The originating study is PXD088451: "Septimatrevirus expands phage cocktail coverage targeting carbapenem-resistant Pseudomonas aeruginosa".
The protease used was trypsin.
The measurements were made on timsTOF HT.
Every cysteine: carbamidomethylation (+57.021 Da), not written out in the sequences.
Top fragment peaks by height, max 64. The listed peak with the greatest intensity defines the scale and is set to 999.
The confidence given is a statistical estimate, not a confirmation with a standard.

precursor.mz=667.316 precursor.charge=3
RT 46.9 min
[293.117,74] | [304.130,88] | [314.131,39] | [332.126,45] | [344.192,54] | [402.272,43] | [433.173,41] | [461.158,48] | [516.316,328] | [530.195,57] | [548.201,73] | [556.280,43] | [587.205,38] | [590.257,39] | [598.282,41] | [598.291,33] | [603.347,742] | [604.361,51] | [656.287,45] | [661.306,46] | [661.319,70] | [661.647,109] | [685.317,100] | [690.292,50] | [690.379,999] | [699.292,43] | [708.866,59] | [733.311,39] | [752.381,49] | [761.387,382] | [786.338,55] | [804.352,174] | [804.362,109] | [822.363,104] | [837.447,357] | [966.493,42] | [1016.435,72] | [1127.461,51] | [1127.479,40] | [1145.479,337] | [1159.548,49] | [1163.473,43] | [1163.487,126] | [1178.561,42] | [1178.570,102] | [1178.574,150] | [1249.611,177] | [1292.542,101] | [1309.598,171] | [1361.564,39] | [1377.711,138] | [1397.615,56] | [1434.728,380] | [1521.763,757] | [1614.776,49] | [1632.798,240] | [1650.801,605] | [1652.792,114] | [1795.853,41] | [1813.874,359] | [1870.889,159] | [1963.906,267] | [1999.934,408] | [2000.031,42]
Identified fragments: 293.12 internal YE | 332.13 b3-H2O | 344.19 internal SGKA | 402.27 y4 | 516.32 y6 | 548.20 b5-H2O | 603.35 y7 | 661.31 precursor-H2O^3 | 661.65 precursor-NH3^3 | 690.29 b13-H2O^2 | 690.38 y8 | 699.29 b13^2 | 708.87 y15-H2O^2 | 733.31 b7-H2O | 752.38 y16-H2O^2 | 761.39 y16^2 | 804.35 b8-H2O | 822.36 b8 | 837.45 y9 | 966.49 y10 | 1016.44 b10-H2O | 1145.48 b11-H2O | 1163.49 b11 | 1178.57 y12 | 1249.61 y13 | 1292.54 b12-H2O | 1377.71 y14 | 1434.73 y15 | 1521.76 y16 | 1632.80 y17-H2O | 1650.80 y17 | 1795.85 y18-H2O | 1813.87 y18 | 1870.89 y19 | 1999.93 precursor
Top hit: EGYESGKAPDEFSSGGAALK
Probability correct: 0.99
Mods: none; Chemical formula: C86H130N22O33; Theoretical neutral mass: 1998.9171 Da; Explained intensity: 80%; Bond coverage: 14 of 19; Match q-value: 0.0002; Precursor neutral mass: 1998.926 Da